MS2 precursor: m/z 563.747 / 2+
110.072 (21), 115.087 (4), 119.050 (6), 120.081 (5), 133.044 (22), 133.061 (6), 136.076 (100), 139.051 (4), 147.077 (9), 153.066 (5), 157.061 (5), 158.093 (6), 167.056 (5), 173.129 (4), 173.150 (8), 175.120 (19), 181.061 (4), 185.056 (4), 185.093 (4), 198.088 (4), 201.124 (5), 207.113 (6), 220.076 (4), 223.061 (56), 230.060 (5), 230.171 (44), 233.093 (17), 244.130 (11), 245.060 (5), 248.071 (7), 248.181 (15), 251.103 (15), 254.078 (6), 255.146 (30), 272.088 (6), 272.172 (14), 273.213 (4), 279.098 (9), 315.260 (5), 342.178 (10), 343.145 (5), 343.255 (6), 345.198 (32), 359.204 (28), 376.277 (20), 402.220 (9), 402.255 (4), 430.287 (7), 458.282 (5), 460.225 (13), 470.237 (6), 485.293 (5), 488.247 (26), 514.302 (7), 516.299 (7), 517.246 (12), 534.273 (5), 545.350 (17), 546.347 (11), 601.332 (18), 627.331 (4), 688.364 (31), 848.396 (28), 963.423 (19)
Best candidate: unassigned
Measured neutral mass: 1125.479 Da

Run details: The sample was obtained from Mus musculus. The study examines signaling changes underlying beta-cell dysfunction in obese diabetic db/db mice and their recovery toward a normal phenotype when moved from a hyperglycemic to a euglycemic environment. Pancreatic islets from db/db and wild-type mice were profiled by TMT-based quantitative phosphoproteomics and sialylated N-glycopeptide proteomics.